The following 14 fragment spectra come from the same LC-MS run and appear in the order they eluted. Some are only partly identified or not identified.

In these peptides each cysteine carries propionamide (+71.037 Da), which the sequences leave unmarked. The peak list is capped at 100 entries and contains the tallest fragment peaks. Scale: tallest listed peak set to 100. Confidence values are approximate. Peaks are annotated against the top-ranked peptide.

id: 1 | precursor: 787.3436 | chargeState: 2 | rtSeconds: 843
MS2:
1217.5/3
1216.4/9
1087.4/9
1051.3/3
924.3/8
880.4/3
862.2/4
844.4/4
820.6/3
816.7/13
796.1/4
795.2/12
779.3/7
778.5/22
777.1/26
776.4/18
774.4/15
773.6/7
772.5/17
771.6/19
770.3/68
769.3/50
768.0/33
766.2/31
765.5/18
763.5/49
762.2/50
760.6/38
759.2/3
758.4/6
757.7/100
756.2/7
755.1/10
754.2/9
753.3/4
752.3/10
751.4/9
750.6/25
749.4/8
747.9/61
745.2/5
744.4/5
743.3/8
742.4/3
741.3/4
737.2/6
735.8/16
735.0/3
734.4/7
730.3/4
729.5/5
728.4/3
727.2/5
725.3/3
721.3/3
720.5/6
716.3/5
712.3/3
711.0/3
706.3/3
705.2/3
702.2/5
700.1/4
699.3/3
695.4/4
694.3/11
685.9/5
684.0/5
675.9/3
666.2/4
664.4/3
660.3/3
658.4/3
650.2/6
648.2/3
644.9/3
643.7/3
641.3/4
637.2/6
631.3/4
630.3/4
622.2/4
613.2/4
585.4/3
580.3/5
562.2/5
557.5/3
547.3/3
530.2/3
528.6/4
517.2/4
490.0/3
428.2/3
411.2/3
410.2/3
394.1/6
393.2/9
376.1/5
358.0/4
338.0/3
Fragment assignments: {"y6": 580.3, "y7": 637.2, "y8": 694.3, "y9": 795.2, "y10": 924.3, "y11": 1087.4, "y12": 1216.4, "b4": 358.0, "b6": 650.2, "b8": 880.4, "b11": 1051.3, "y6-H2O": 562.2, "b7-NH3": 762.2, "a6": 622.2, "precursor-H2O 2+": 778.5, "y8 13C": 695.4, "y9 13C": 796.1, "y12 13C": 1217.5}
Putative peptide: GGSREYETGGGSSSSR, probability 99%
Molecular formula: C60H96N22O28; Source protein: RNA-binding protein 15 (Rbm15, Q0VBL3)

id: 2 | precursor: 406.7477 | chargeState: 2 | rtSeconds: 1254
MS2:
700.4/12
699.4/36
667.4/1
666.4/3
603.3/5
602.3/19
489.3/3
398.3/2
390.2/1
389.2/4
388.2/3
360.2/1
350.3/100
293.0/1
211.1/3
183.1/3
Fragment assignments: {"y4": 489.3, "y5": 602.3, "y6": 699.4, "y6 2+": 350.3, "b2": 211.1, "b6": 666.4, "a2": 183.1, "y5 13C": 603.3, "b6 13C": 667.4, "y6 13C": 700.4}
Putative peptide: IPLNVEK, probability 80%

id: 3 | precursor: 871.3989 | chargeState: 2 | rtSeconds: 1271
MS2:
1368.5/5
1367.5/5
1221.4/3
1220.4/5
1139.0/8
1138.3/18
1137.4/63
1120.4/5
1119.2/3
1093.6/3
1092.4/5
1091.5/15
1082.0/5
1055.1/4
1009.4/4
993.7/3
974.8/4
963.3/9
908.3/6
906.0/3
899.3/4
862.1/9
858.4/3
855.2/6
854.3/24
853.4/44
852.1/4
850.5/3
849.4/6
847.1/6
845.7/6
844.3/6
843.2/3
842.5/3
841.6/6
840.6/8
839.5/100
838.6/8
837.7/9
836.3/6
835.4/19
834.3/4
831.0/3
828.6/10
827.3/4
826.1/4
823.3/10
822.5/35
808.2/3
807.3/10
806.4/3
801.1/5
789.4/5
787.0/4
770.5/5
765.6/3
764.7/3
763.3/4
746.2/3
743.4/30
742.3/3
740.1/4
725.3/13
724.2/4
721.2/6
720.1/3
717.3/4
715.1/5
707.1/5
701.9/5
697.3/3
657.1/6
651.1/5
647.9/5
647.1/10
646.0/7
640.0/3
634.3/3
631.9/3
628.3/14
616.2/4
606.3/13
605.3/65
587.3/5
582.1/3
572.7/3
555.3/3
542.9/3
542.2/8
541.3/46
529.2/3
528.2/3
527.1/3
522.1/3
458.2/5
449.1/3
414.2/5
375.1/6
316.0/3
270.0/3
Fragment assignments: {"y5": 605.3, "y7": 834.3, "y8": 963.3, "y9": 1091.5, "y10": 1220.4, "y11": 1367.5, "b3": 375.1, "b4": 522.1, "b5": 651.1, "b7": 908.3, "b9": 1137.4, "y5-H2O": 587.3, "b9-NH3": 1120.4, "precursor-H2O 2+": 862.1, "y5 13C": 606.3, "y9 13C": 1092.4, "b9 13C": 1138.3, "y10 13C": 1221.4, "y11 13C": 1368.5}
Putative peptide: TCVFEKENDPSVM[Oxidation]R, probability 99%
Molecular formula: C72H116N20O26S2; Source protein: Acetyl-CoA carboxylase 1 (Acaca, Q5SWU9)

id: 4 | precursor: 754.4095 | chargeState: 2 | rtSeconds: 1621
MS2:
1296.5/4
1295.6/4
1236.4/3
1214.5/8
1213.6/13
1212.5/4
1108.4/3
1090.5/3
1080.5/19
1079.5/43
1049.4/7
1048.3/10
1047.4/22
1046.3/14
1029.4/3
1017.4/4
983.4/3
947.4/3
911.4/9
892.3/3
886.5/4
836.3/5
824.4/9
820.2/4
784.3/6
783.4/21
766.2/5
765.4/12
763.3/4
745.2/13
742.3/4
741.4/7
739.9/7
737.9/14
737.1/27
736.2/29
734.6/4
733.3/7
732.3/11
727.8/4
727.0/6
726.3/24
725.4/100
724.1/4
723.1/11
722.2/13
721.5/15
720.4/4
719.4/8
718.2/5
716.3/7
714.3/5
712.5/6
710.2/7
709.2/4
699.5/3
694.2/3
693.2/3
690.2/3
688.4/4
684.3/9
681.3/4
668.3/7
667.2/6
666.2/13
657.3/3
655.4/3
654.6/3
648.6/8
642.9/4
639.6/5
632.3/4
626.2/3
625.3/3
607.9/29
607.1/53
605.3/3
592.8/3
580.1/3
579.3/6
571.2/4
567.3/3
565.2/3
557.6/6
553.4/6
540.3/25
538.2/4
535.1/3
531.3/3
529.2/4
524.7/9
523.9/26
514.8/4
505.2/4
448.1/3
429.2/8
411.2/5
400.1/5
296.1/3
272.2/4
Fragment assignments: {"y3": 400.1, "y4": 529.2, "y6": 725.4, "y7": 824.4, "y8": 911.4, "y10": 1079.5, "y10 2+": 540.3, "y12": 1295.6, "b4": 429.2, "b7": 684.3, "b8": 783.4, "b11": 1108.4, "b4-H2O": 411.2, "b6-H2O": 579.3, "b7-H2O": 666.2, "b8-H2O": 765.4, "b11-H2O": 1090.5, "precursor-H2O 2+": 745.2, "b7-H2O 13C": 667.2, "y6 13C": 726.3, "b8-H2O 13C": 766.2, "b8 13C": 784.3, "y10 13C": 1080.5}
Putative peptide: LVSEPASVPVEQPR, probability 99%
Molecular formula: C66H110N18O22; Source protein: Msx2-interacting protein (Spen, A2ADB0)

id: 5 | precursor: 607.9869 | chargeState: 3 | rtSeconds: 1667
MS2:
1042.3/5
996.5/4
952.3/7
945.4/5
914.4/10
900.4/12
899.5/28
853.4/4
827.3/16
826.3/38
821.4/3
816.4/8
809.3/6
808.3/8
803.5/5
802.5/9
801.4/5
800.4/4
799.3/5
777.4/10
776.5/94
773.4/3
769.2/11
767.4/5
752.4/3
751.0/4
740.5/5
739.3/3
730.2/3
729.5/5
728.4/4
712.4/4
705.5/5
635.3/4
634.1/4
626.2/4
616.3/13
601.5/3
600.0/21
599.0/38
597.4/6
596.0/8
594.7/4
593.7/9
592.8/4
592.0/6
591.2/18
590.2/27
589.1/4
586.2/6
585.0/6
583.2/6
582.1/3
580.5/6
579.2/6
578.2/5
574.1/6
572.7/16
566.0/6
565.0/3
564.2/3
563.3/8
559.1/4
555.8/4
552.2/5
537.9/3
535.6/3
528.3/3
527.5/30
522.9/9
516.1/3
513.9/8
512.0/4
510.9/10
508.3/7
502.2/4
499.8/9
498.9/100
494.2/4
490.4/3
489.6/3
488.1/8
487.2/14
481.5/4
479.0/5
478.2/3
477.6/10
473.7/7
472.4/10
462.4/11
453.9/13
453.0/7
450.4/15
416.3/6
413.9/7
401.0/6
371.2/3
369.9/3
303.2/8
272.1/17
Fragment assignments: {"y5": 563.3, "y7": 705.5, "y8": 802.5, "y9": 899.5, "y9 2+": 450.4, "y10": 996.5, "y10 2+": 498.9, "y11 2+": 527.5, "b8": 826.3, "b9 2+": 462.4, "b10 2+": 510.9, "y6-H2O": 616.3, "b8-H2O": 808.3, "b7 or y16 2+": 769.2, "y5 13C": 564.2, "y8 13C": 803.5, "b8 13C": 827.3, "y9 13C": 900.4}
Putative peptide: EREGPSLGPPPAASTLSR, probability 90%
Molecular formula: C77H128N24O27; Source protein: E3 ubiquitin-protein ligase BRE1B (Rnf40, Q3U319)

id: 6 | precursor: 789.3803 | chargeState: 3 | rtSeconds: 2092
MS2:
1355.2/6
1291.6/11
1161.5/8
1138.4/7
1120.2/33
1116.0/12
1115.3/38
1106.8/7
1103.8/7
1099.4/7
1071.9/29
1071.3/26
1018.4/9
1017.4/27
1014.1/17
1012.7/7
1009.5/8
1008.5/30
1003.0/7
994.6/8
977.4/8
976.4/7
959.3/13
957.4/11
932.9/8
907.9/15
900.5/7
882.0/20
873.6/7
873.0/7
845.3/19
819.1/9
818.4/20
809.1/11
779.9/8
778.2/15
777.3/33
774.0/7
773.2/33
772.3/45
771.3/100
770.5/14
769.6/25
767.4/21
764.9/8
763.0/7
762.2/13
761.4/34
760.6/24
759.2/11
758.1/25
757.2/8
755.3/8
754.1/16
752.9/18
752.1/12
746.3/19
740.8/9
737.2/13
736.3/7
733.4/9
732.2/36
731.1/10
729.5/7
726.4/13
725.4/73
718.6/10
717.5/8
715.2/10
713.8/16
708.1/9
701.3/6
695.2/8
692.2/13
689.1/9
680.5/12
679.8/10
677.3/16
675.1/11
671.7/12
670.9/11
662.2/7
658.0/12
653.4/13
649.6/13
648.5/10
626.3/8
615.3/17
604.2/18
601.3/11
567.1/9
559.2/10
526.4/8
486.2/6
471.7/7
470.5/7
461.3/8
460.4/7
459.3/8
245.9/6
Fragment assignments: {"y5": 604.2, "y6": 732.2, "y7": 845.3, "y8": 1008.5, "y16 2+": 957.4, "y17 2+": 1014.1, "y18 2+": 1071.9, "y19 2+": 1115.3, "b11 2+": 615.3, "b12 2+": 679.8, "b13 2+": 761.4, "b14 2+": 818.4, "b15 2+": 882.0, "b9-H2O": 977.4, "b15-H2O 2+": 873.0, "b17-H2O 2+": 994.6, "b7-H2O or y13-H2O 2+": 777.3, "y8 13C": 1009.5}
Putative peptide: HSDLITKEASFEYLQNEGER, probability 99%
Molecular formula: C102H156N28O37; Source protein: Acetyl-CoA carboxylase 2 (Acacb, E9Q4Z2)

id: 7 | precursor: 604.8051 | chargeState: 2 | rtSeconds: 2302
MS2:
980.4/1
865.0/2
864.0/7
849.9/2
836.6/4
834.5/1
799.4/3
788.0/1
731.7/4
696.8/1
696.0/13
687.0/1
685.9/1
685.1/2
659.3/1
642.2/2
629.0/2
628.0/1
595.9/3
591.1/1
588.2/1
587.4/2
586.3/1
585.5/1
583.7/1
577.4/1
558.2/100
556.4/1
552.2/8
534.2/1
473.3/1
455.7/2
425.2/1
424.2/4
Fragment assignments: none
Putative peptide: no confident match

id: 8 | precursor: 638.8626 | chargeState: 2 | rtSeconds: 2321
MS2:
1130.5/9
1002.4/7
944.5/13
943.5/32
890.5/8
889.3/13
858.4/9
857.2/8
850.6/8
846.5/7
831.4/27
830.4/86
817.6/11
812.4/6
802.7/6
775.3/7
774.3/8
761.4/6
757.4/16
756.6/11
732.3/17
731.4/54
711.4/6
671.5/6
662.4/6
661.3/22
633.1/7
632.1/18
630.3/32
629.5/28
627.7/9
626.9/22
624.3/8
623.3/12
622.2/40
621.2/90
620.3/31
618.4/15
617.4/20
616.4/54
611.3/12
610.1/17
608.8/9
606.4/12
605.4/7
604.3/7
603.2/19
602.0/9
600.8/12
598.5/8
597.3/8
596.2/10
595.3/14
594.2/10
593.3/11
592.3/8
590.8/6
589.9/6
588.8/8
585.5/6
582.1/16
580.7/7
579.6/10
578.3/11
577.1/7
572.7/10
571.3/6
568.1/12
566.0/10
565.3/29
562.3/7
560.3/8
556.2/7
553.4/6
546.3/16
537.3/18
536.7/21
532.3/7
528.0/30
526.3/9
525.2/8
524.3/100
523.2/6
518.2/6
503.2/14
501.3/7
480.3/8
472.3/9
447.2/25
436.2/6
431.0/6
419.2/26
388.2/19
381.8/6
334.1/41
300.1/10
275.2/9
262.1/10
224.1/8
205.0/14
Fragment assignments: {"y2": 275.2, "y3": 388.2, "y4": 503.2, "y5": 616.4, "y6": 731.4, "y7": 830.4, "y8": 943.5, "y8 2+": 472.3, "y10 2+": 565.3, "b2": 205.0, "b3": 334.1, "b4": 447.2, "b5": 546.3, "b6": 661.3, "b7": 774.3, "b8": 889.3, "b9": 1002.4, "b10": 1130.5, "y7-H2O": 812.4, "a4": 419.2, "a5": 518.2, "precursor-H2O 2+": 630.3, "y5 13C": 617.4, "b6 13C": 662.4, "y6 13C": 732.3, "y7 13C": 831.4, "b8 13C": 890.5, "y8 13C": 944.5}
Putative peptide: FGEIVDIDIKK, probability 99%
Molecular formula: C59H97N13O18; Source protein: Msx2-interacting protein (Spen, Q62504)

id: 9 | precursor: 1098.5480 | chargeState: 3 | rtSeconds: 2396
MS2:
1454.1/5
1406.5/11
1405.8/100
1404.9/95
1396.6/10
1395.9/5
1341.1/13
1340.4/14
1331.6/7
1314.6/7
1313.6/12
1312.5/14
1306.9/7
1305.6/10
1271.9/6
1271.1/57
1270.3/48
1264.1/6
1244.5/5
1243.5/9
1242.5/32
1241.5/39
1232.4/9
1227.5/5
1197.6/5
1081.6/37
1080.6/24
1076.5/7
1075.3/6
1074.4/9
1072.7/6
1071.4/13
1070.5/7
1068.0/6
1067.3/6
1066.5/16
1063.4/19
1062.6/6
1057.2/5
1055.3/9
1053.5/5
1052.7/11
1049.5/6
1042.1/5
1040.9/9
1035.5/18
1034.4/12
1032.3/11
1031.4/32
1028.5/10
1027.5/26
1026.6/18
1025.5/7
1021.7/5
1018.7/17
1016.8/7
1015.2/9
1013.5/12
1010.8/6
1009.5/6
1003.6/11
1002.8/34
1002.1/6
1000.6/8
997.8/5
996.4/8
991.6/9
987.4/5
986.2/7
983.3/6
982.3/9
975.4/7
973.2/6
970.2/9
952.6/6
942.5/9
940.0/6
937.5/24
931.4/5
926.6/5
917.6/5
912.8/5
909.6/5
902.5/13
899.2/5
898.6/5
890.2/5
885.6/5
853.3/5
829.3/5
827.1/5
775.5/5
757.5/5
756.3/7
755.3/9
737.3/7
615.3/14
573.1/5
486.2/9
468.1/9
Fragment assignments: {"y5": 615.3, "y8": 902.5, "y11": 1241.5, "y12": 1312.5, "y20 2+": 1055.3, "y25 2+": 1270.3, "y26 2+": 1305.6, "y28 2+": 1404.9, "y31 3+": 1031.4, "b5": 486.2, "b8": 755.3, "b21 2+": 991.6, "b26 2+": 1232.4, "b28 2+": 1340.4, "b5-H2O": 468.1, "b8-H2O": 737.3, "b23-H2O 2+": 1066.5, "y11 13C": 1242.5, "y12 13C": 1313.6}
Putative peptide: SDSPVPTAPTSSGPKPSTTSVAPELATDPELEK, probability 90%
Molecular formula: C141H229N35O55; Source protein: N(6)-adenosine-methyltransferase catalytic subunit METTL3 (Mettl3, Q8C3P7)

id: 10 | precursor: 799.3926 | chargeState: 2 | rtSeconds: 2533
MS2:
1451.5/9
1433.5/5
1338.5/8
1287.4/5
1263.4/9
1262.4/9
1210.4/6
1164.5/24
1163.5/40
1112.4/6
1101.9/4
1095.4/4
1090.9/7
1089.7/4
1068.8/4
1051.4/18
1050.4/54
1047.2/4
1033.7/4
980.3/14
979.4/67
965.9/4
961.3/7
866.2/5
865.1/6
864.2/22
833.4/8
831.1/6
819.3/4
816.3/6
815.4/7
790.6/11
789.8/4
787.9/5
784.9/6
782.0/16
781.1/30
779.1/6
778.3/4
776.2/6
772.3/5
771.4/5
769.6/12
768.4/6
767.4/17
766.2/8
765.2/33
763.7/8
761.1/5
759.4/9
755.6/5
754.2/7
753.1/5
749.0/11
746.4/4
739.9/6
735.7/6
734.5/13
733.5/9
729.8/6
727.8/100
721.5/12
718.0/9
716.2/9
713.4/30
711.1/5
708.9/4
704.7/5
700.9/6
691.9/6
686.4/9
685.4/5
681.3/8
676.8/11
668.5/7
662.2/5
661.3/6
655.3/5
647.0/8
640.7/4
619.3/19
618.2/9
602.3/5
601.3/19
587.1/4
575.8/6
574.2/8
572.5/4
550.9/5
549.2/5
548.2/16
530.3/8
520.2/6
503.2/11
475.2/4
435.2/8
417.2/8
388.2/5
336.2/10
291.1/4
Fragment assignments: {"y3": 388.2, "y4": 503.2, "y5": 618.2, "y6": 765.2, "y8": 979.4, "y9": 1050.4, "y10": 1163.5, "y11": 1262.4, "y12 2+": 713.4, "y13 2+": 749.0, "b3": 336.2, "b4": 435.2, "b5": 548.2, "b6": 619.3, "b7": 734.5, "b8": 833.4, "b10": 1095.4, "b11": 1210.4, "b12": 1338.5, "b13": 1451.5, "b4-H2O": 417.2, "b5-H2O": 530.3, "b6-H2O": 601.3, "b8-H2O": 815.4, "b13-H2O": 1433.5, "a5": 520.2, "precursor-H2O 2+": 790.6, "b5 13C": 549.2, "y6 13C": 766.2, "y9 13C": 1051.4, "y10 13C": 1164.5, "y11 13C": 1263.4}
Putative peptide: TAYVLADVM[Oxidation]DDQLK, probability 99%
Molecular formula: C69H112N16O25S; Source protein: Protein virilizer homolog (Virma, A2AIV2)

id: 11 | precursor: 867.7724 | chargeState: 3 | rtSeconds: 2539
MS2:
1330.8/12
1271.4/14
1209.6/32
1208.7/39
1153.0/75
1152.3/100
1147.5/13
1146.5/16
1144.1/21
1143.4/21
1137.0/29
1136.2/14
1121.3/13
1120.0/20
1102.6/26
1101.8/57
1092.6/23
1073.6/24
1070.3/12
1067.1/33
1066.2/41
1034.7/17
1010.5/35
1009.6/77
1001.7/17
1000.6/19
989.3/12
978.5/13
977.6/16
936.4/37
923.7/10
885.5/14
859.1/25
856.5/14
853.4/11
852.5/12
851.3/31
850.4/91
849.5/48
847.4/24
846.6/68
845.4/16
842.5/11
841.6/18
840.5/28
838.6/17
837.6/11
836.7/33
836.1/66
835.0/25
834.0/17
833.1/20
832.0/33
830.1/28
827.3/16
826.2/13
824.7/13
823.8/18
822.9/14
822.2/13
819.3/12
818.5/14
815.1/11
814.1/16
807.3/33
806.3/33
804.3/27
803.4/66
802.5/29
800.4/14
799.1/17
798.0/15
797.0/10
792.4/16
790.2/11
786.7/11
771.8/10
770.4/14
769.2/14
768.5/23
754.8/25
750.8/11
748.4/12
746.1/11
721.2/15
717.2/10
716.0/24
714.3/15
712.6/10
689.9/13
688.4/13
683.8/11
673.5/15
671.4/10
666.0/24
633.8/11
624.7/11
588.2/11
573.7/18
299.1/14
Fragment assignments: {"y10": 1146.5, "y12 2+": 666.0, "y16 2+": 885.5, "y17 2+": 936.4, "y18 2+": 1009.6, "y19 2+": 1066.2, "y20 2+": 1101.8, "y21 2+": 1152.3, "y22 2+": 1208.7, "b3": 299.1, "b21 2+": 1136.2, "y6-NH3": 688.4, "b16-H2O 2+": 832.0, "y7 or y22 3+": 806.3, "y10 13C": 1147.5}
Putative peptide: NALTALFTSSHQPSPQDTVKM[Oxidation]PSK, probability 99%
Molecular formula: C112H181N31O38S; Source protein: CDKN1A interacting zinc finger protein 1 (Ciz1, Q8VEH2)

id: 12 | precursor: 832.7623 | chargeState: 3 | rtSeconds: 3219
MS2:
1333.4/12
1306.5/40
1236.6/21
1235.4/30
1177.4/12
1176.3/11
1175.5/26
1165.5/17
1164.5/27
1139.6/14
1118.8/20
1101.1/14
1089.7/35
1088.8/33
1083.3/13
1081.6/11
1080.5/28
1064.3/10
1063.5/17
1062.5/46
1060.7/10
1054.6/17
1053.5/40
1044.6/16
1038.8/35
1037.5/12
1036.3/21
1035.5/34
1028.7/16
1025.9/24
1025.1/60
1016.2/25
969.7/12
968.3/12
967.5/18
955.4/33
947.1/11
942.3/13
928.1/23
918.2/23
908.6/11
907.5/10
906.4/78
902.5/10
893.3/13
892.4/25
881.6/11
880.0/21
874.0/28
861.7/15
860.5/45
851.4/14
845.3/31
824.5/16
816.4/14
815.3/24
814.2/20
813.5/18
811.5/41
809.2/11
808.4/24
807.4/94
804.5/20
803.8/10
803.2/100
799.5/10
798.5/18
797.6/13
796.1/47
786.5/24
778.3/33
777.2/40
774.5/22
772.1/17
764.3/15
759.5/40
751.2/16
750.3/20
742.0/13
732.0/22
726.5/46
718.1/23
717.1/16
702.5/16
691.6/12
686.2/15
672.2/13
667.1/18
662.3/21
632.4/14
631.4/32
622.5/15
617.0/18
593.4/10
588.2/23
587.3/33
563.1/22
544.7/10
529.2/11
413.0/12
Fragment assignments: {"y5": 587.3, "y6": 750.3, "y7": 807.4, "y8": 906.4, "y9": 1035.5, "y10": 1164.5, "y12": 1306.5, "y13 2+": 718.1, "y14 2+": 774.5, "y15 2+": 803.2, "y16 2+": 860.5, "y18 2+": 967.5, "y19 2+": 1025.1, "y20 2+": 1088.8, "y20 3+": 726.5, "y21 3+": 759.5, "b5": 563.1, "b6": 662.3, "b7": 777.2, "b8": 892.4, "b10": 1062.5, "b12 2+": 631.4, "b15 2+": 796.1, "b16 2+": 845.3, "b17 2+": 874.0, "b18 2+": 955.4, "b20 2+": 1053.5, "b22 2+": 1175.5, "y7 13C": 808.4, "b8 13C": 893.3, "y8 13C": 907.5, "y9 13C": 1036.3, "b10 13C": 1063.5, "y10 13C": 1165.5}
Putative peptide: GYVKDVDDGLKAAEEVGYPVMIK, probability 99%
Molecular formula: C112H178N26O36S; Source protein: Acetyl-CoA carboxylase 1 (Acaca, Q5SWU9)

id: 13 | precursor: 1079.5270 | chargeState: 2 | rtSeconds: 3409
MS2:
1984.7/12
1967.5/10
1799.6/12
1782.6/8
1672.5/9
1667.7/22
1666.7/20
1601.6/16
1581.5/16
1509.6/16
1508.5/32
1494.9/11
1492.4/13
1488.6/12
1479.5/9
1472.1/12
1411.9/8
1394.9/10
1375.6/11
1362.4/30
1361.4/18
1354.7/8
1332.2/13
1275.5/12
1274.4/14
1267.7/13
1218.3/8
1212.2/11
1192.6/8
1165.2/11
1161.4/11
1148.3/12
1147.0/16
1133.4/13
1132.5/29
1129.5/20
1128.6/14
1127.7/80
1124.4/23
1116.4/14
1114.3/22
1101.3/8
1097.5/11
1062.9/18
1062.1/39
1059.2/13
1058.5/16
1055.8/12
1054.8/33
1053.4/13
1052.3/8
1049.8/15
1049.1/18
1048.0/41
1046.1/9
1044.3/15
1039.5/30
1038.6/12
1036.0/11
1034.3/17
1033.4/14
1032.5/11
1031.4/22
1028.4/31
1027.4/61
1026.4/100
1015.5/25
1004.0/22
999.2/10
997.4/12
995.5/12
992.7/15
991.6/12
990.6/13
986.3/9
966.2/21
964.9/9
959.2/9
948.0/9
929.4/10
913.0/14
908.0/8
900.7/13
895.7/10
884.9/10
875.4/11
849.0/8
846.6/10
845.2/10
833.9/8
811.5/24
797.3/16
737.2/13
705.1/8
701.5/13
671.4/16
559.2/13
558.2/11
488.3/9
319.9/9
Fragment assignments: {"y5": 558.2, "y6": 671.4, "y8": 929.4, "y9": 1026.4, "y10": 1127.7, "y11": 1274.4, "y12": 1361.4, "y13": 1508.5, "y15": 1666.7, "y15 2+": 833.9, "b7": 797.3, "b9": 1031.4, "b10": 1132.5, "b16": 1799.6, "b10-H2O": 1114.3, "b16-NH3": 1782.6, "y9 13C": 1027.4, "b9 13C": 1032.5, "y10 13C": 1128.6, "b10 13C": 1133.4, "y11 13C": 1275.5, "y13 13C": 1509.6, "y15 13C": 1667.7}
Putative peptide: TYNISAM[Oxidation]SFTPEELAQALR, probability 99%
Molecular formula: C94H148N24O32S; Source protein: L-threonine 3-dehydrogenase, mitochondrial (Tdh, Q8K3F7)

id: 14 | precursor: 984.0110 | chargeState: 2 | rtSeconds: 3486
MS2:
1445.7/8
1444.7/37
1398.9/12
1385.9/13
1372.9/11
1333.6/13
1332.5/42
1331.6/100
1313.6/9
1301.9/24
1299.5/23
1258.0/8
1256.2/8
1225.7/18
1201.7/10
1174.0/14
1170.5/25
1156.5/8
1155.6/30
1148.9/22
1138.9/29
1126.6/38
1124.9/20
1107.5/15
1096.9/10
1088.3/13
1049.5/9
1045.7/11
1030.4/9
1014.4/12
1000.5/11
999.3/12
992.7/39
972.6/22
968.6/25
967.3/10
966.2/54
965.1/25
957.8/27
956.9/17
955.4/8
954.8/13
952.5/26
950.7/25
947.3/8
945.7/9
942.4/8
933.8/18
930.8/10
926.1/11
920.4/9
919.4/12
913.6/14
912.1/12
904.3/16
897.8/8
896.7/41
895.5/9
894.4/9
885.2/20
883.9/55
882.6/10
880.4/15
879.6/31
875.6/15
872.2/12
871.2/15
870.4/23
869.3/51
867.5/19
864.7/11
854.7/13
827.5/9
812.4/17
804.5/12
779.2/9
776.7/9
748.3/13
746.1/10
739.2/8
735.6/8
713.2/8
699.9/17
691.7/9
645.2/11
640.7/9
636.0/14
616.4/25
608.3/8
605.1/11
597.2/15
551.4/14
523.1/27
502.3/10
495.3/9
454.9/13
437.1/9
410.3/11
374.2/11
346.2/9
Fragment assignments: {"y6": 616.4, "y8": 812.4, "y9": 869.3, "y13": 1331.6, "y14": 1444.7, "b4": 523.1, "b10": 1155.6, "a5": 608.3, "y9 13C": 870.4, "b10 13C": 1156.5, "y13 13C": 1332.5, "y14 13C": 1445.7}
Putative peptide: IM[Oxidation]YVLPFSMGPVGSPLSR, probability 90%
Molecular formula: C90H143N21O24S2; Source protein: Phosphoenolpyruvate carboxykinase [GTP], mitochondrial (Pck2, Q8BH04)

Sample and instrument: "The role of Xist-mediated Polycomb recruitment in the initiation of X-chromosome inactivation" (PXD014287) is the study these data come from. Sample from Mus musculus. The study asks how Xist RNA repeat regions recruit Polycomb complexes during the start of X-chromosome loss of activity, using Xist-inducible mutants in male mouse embryonic stem cells. ChIRP-MS captured the proteins bound to full-length Xist and to Xist lacking the B and C repeats after doxycycline induction at day 3 of differentiation, with uninduced full-length cells as the negative control. Only one run, the ΔB+C induced sample, is deposited here. Recorded for this sample: strain: male embryonic stem cells, Xist-TetOP; material: differentiating embryonic stem cells; treatment: doxycycline (Xist induction); dose: 1.5 µg/ml; time: day 3 of differentiation; medium: LIF withdrawal differentiation medium (DMEM, 10% FBS); extract: Xist ChIRP pull-down, SDS-PAGE separated. For digestion, trypsin was used. The mass spectrometer was LTQ Orbitrap Velos. MS2 resolution: low (0.5 m/z tolerance).